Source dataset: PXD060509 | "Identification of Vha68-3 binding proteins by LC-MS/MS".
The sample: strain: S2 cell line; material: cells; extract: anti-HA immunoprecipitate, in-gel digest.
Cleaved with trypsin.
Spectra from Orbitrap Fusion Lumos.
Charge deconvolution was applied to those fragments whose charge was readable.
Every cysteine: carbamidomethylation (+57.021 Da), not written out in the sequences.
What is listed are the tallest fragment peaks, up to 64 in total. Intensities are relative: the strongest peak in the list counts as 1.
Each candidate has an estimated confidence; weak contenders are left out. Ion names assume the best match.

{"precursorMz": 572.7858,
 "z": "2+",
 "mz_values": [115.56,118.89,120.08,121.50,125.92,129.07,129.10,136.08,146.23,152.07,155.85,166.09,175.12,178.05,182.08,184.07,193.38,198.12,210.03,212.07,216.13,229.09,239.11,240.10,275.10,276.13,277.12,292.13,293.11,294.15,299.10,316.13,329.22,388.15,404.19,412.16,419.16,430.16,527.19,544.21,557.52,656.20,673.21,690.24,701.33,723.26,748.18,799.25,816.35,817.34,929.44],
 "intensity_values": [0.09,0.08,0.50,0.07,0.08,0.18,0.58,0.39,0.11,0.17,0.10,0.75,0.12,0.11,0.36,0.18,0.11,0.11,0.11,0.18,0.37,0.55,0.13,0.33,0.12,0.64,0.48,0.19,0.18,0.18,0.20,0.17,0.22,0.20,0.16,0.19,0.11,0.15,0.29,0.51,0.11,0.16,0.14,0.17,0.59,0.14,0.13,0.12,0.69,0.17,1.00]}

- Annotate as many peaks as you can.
  - y1 +R, 175.12
- y5, 701.33
- y6 +D, 816.35
- y7 +I, 929.44
- b2 +SK, 216.13
- b3 +I, 329.22
- b2-H2O, 198.12
- F immonium, 120.08
- Y immonium, 136.08

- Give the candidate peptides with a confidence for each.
  1) SKIDYFSER (0.98)

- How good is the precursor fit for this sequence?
  With a calculated m/z of 572.7853, the error comes to +0.9 ppm.

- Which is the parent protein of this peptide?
  Annexin B9 (AnxB9, P22464), residues 252 to 260.

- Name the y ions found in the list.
  y1, y5, y6 and y7.

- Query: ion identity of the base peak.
  m/z 929.44 is y7: the last 7 residues (IDYFSER), charge 1+.